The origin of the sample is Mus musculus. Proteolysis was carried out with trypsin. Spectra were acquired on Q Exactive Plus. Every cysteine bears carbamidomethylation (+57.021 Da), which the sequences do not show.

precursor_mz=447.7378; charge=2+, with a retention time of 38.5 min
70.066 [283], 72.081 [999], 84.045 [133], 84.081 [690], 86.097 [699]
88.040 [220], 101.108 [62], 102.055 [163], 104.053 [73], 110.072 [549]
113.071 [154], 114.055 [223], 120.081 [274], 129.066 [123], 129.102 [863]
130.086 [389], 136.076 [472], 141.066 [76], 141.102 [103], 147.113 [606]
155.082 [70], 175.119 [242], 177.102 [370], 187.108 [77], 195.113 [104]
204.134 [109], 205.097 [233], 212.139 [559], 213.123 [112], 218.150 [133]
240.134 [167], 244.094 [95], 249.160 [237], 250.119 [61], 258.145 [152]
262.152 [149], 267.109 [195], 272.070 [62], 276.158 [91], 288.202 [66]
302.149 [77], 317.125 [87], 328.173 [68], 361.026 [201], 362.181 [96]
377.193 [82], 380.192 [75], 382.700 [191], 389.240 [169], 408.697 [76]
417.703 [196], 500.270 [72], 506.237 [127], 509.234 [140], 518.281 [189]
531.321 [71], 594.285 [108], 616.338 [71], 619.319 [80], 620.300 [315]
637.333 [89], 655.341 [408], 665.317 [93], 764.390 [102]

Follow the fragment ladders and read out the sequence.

The 2+ precursor ion, m/z 447.7378, has neutral mass 893.461 Da.

The y series goes from the C-terminus, and its starting value is water plus a proton (19.018):
y1 147.113: +128.095 = K
y2 276.158: +129.045 = E
y3 389.240: +113.082 = L/I
y4 518.281: +129.041 = E
y5 655.341: +137.060 = H
The last y ion falls 239.13 short of MH+, which corresponds to a gap of unknown composition

In the b series, reading runs from the N-terminus and begins at a proton (1.007):
b1 141.066: +140.059 = N with the terminal +26.02
b2 240.134: +99.068 = V
b3 377.193: +137.059 = H
b4 506.237: +129.044 = E
b5 619.319: +113.082 = L/I
Delta (MH+ - H2O - last b): 257.14 = possibly E + K, or R + T (order not shown)

matched_peptide = [Delta:H(2)C(2)]-NVHELEK; calculated_mass = 893.461 Da. The ladders do not distinguish L from I.

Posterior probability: 90%
Identified fragments: 147.113 y1 | 276.158 y2 | 389.240 y3 | 518.281 y4 | 655.341 y5 | 328.173 y5^2+ | 141.066 b1 | 240.134 b2 | 377.193 b3 | 506.237 b4 | 619.319 b5 | 129.102 y1-H2O | 130.086 y1-NH3 | 258.145 y2-H2O | 500.270 y4-H2O | 637.333 y5-H2O | 113.071 a1 | 212.139 a2 | 267.109 int. HE | 362.181 int. HEL-H2O | 380.192 int. HEL | 509.234 int. HELE | 72.081 immonium V | 84.045 immonium E-H2O | 84.081 immonium K-NH3 | 86.097 immonium L/I | 101.108 immonium K | 102.055 immonium E | 110.072 immonium H